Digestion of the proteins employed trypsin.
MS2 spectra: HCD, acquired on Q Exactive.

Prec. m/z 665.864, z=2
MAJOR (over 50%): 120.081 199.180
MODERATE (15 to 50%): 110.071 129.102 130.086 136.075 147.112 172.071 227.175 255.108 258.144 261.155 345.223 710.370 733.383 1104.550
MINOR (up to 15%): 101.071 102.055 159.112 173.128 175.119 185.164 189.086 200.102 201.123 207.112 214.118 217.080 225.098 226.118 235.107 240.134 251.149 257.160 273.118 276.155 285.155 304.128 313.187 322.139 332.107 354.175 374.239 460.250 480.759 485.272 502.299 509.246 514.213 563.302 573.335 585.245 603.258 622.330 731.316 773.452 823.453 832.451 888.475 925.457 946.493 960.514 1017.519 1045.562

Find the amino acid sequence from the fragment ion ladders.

Precursor neutral mass is 1329.713 Da (m/z 665.864, charge state 2+).

Series: y; read from: C-terminus; start: water plus a proton (19.018):
y1 147.112: +128.094 = K
y2 261.155: +114.043 = N
y3 374.239: +113.084 = L/I
y4 502.299: +128.060 = Q
y5 573.335: +71.036 = A
y7 773.452: +200.117 = a gap that fits L/I + S, or T + V (order open)
y8 888.475: +115.023 = D
y9 1017.519: +129.044 = E
y10 1104.550: +87.031 = S
From the last y ion up to MH+: 226.17 = tentatively L/I + L/I

Putting the steps together: <gap 226.17>SED<gap 200.117>AQLNK. This is not a full sequence. L stands for leucine or isoleucine, which have the same mass.

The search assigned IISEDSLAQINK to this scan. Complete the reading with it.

226.17 Da is II, whose residues add up to 226.168.
200.117 Da is SL, whose residues add up to 200.116.
Total: 1329.714 Da calculated, 1329.713 Da from the precursor.

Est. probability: 99%
What each peak is: 147.112 is y1 +K; 261.155 is y2 +N; 374.239 is y3 +I; 502.299 is y4 +Q; 573.335 is y5 +A; 773.452 is y7 +SL; 888.475 is y8 +D; 1017.519 is y9 +E; 1104.550 is y10 +S; 227.175 is b2 +II; 129.102 is y1-H2O; 130.086 is y1-NH3; 485.272 is y4-NH3; 199.180 is a2; 313.187 is int. LAQ; 332.107 is int. SED; 101.071 is immonium Q; 102.055 is immonium E